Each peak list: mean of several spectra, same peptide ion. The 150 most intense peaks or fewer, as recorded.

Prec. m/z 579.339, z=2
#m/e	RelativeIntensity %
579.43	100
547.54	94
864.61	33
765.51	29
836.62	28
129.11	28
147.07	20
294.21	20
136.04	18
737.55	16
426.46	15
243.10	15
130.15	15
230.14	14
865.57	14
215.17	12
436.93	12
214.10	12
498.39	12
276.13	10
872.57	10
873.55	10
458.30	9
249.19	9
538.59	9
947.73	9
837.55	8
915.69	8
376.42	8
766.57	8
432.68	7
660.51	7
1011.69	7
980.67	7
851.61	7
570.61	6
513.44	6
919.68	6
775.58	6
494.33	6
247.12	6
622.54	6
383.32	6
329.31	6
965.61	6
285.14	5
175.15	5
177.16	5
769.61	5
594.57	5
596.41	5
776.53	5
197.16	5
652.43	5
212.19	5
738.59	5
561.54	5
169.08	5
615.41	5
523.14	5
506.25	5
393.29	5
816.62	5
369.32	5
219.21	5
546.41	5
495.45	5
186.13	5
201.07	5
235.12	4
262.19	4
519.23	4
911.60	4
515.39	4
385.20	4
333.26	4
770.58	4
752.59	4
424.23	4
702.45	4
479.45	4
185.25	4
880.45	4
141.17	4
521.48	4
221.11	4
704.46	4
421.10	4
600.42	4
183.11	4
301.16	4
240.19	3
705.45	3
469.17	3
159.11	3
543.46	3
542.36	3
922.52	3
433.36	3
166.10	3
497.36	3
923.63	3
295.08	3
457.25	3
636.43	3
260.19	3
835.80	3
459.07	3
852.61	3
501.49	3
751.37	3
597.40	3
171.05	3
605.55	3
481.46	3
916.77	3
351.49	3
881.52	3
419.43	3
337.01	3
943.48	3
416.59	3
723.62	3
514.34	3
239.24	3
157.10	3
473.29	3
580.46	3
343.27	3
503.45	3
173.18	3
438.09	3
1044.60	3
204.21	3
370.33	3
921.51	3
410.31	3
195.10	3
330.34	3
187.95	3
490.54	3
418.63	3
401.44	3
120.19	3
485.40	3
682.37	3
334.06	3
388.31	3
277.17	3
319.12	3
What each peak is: 147.07 -> y1, 294.21 -> y2, 393.29 -> y3, 660.51 -> y6, 816.62 -> y7, 915.69 -> y8, 458.30 -> y8 2+, 1044.60 -> y9, 243.10 -> b2, 498.39 -> b4, 652.43 -> b6, 765.51 -> b7, 864.61 -> b8, 1011.69 -> b9, 129.11 -> y1-H2O, 276.13 -> y2-H2O, 215.17 -> a2, 737.55 -> a7, 836.62 -> a8, 766.57 -> b7 isotope, 865.57 -> b8 isotope, 916.77 -> y8 isotope
Sequence: IEVRPGIVM(ox)K
Confidence: 99%
Modifications: oxidation on M9
Elemental formula: C51H92N14O14S
Calculated monoisotopic mass: 1156.6638 Da
Bond coverage: 8 of 9
Order not fixed by the main ion series: P5-G6

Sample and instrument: Sample from Zea mays. The technique used to fragment the peptides was HCD. The fragment scans are low resolution (about ±0.5 m/z).